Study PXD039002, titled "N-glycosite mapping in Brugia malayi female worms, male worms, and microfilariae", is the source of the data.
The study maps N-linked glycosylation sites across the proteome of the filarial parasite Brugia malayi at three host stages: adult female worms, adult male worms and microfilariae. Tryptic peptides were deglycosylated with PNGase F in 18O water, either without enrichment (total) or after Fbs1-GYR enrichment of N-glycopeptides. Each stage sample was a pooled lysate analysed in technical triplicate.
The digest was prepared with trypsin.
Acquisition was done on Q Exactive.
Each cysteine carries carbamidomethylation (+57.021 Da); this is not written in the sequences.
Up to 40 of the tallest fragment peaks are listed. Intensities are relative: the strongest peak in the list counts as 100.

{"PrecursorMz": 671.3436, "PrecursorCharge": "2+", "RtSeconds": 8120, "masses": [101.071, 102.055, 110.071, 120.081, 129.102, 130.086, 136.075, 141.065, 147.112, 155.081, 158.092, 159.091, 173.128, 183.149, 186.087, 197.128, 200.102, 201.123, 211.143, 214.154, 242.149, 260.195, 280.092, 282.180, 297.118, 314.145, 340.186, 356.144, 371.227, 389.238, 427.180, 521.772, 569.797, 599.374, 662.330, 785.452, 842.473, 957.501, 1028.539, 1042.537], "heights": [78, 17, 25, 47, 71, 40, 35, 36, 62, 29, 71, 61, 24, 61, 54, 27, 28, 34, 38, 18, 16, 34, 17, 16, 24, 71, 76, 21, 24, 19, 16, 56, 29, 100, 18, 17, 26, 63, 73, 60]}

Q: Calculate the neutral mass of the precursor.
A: It comes to 1340.673 Da, via (m/z − 1.00728) × 2.

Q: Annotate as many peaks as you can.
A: y5 at 599.374, immonium Q at 101.071, internal-PLE at 340.186, y9 at 1028.539, a2 at 158.092, b3 at 314.145, y1-H2O at 129.102, y8 at 957.501, y1 at 147.112, internal-PL-CO at 183.149, immonium W at 159.091, b2 at 186.087, y1-NH3 at 130.086, internal-PL at 211.143, y2 at 260.195, y10-H2O^2 at 569.797, internal-AQ at 200.102, y7 at 842.473, y3-H2O at 371.227, b3-NH3 at 297.118, y3 at 389.238, precursor-H2O^2 at 662.330, immonium E at 102.055, y6 at 785.452

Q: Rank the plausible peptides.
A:
* NAQAN[Deamidated]GWPLEIK (almost certain)

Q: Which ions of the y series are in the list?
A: y1, y2, y3, y5, y6, y7, y8 and y9.

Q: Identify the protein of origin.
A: Aconitate hydratase, mitochondrial (bma-aco-2.5, A0A0J9Y9D6), residues 366 to 377.